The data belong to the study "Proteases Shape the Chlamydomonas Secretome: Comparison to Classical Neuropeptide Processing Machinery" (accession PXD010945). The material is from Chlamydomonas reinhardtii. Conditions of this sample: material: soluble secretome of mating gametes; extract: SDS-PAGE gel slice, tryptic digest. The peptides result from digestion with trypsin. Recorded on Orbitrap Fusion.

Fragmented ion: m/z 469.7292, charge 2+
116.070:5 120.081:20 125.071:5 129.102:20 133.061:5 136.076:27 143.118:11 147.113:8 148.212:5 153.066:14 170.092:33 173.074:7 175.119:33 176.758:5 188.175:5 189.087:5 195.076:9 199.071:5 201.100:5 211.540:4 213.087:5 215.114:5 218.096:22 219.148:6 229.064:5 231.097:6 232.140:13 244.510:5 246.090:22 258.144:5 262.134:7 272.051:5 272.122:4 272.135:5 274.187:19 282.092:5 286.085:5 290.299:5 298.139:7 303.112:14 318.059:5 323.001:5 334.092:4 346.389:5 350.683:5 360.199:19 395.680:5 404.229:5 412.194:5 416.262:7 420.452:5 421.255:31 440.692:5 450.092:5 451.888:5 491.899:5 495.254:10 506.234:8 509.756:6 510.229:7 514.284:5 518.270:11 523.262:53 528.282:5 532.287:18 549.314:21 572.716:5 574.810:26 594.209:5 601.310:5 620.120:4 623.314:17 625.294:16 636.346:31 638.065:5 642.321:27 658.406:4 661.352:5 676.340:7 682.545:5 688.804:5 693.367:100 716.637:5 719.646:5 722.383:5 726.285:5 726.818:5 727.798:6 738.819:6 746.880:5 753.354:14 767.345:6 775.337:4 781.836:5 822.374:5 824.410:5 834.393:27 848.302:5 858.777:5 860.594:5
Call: NMGLYGQR [0.99]
Modified residues: none; Monoisotopic mass: 937.4440 Da; Error: -0.1 ppm; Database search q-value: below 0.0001; Species: Chlamydomonas reinhardtii; Precursor neutral mass: 937.444 Da; Order not fixed by the main ion series: G6-Q7
Interpreted peaks: 175.119 [y1], 360.199 [y3], 523.262 [y4], 262.134 [y4^2+], 636.346 [y5], 693.367 [y6], 824.410 [y7], 246.090 [b2], 303.112 [b3], 506.234 [y4-17], 676.340 [y6-17], 229.064 [b2-17], 286.085 [b3-17], 218.096 [a2], 136.076 [Y immonium]